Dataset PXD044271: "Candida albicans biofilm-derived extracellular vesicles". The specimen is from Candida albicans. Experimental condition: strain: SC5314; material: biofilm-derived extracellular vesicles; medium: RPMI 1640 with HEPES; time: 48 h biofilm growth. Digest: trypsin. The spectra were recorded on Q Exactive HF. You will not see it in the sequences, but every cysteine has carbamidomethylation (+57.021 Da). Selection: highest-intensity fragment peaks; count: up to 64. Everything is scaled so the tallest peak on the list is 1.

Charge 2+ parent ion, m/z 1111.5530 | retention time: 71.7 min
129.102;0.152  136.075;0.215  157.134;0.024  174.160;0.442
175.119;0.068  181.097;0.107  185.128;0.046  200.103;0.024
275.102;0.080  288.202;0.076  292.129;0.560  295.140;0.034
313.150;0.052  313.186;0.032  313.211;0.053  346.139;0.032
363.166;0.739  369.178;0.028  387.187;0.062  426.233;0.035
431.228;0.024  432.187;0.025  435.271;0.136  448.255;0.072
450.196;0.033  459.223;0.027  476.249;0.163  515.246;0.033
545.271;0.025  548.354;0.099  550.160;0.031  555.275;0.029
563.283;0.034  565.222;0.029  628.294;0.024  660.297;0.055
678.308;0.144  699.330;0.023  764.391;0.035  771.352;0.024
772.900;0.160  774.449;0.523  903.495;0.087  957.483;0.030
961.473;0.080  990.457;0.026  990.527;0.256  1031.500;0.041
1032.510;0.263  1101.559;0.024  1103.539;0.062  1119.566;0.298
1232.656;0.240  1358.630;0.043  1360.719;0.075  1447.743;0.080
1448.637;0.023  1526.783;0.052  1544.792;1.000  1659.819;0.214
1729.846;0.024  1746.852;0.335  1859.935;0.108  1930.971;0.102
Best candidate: YQALSDPSQLESEPELFIR, 0.99
Modifications: none
Elemental formula: C99H152N24O34
Mass error: +0.5 ppm
Share of listed intensity explained: 81%
Bonds covered: 16 of 18
Protein: Heat shock protein 90 homolog (HSP90, P46598)
Position in protein: 50-68
Taxon: Candida albicans
Peaks accounted for:
136.075: Imm-Y
157.134: int(AL-CO)
175.119: y1
185.128: int(AL)
200.103: int(QA)
275.102: b2-NH3
288.202: y2
292.129: b2
295.140: int(PSQ-H2O)
313.150: int(PSQ)
313.186: int(QAL)
346.139: b3-NH3
363.166: b3
387.187: int(ALSD)
426.233: int(PSQL)
435.271: y3
448.255: a4
459.223: b4-NH3
476.249: b4
545.271: b5-H2O
548.354: y4
555.275: int(PSQLE)
563.283: b5
660.297: b6-H2O
678.308: b6
764.391: y13-NH3^2
772.900: y13^2
774.449: y6
903.495: y7
957.483: y17-NH3^2
990.457: b9
990.527: y8
1101.559: y9-H2O
1103.539: b10
1119.566: y9
1232.656: y10
1360.719: y11
1447.743: y12
1526.783: y13-H2O
1544.792: y13
1659.819: y14
1746.852: y15
1859.935: y16
1930.971: y17